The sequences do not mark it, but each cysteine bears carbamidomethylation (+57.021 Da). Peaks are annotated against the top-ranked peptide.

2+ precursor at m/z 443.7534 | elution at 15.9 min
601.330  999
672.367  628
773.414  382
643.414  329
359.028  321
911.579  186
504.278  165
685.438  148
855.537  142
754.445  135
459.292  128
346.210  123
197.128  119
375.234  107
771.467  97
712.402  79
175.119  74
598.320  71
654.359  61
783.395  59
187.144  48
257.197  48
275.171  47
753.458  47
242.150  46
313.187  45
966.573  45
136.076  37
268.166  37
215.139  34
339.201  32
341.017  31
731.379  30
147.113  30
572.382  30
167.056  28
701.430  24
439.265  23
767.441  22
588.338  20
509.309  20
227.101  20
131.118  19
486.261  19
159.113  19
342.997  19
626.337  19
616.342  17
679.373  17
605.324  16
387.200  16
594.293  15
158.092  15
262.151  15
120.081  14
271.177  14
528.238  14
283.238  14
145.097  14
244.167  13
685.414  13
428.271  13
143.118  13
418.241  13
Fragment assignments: 175.119 = y(1)+ | 262.151 = y(2)+ | 375.234 = y(3)+ | 504.278 = y(4)+ | 601.330 = y(5)+ | 672.367 = y(6)+ | 773.414 = y(7)+ | 215.139 = b(2)+ | 158.092 = y(1)-NH3+ | 654.359 = y(6)-H2O+ | 197.128 = b(2)-H2O+ | 268.166 = b(3)-H2O+ | 187.144 = a(2)+ | 227.101 = internal PE
What it could be: {"LTAPELSR": "almost certain, 99%"}
Chemical formula: C38H67N11O13 | Calculated monoisotopic mass: 885.4920 Da | Explained intensity: 50% | Bond coverage: 7 of 7

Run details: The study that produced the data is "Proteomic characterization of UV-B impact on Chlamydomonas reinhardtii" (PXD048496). Taxonomy: Chlamydomonas reinhardtii. The sample: material: cells, membrane-enriched pellet; treatment: UV-B; time: 16 h; medium: High Salt Medium. The proteins underwent trypsin digestion. MS used: Q Exactive HF.